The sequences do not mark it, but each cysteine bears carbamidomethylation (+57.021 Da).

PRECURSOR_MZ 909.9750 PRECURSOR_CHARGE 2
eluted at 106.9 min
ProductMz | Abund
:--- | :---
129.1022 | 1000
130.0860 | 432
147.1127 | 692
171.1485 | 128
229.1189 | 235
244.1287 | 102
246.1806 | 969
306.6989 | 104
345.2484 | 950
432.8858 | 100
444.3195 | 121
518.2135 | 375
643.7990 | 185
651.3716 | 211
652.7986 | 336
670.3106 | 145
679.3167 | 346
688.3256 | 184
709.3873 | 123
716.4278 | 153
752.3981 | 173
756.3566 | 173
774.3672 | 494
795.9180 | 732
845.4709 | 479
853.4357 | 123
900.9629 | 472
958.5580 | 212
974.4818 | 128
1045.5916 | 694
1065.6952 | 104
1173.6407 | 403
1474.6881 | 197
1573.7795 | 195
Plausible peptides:
  LDSSDKQSIENSAVVVK [99%]
Formula: C76H131N21O30; Cleavages seen: 14 of 16; Residues whose order the peaks leave open: S4-D5, N11-S12
Matched peaks:
129.10: y(1)-H2O
130.09: y(1)-NH3
147.11: y(1)
229.12: b(2)
244.13: int DK
246.18: y(2)
345.25: y(3)
444.32: y(4)
518.21: b(5)
643.80: b(12)-H2O²⁺
651.37: y(12)²⁺
652.80: b(12)²⁺
679.32: b(13)-H2O²⁺
688.33: b(13)²⁺
716.43: y(7)
752.40: y(14)²⁺
756.36: b(7)-H2O
774.37: b(7)
795.92: y(15)²⁺
845.47: y(8)
853.44: y(16)²⁺
900.96: precursor-H2O²⁺
958.56: y(9)
974.48: b(9)
1045.59: y(10)
1173.64: y(11)
1474.69: b(14)
1573.78: b(15)

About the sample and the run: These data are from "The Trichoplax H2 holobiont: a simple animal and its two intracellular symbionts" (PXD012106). Sample: Trichoplax sp. H2. Recorded for this sample: material: whole animals. The protease used was trypsin. Spectra from Q Exactive, fragmentation method HCD.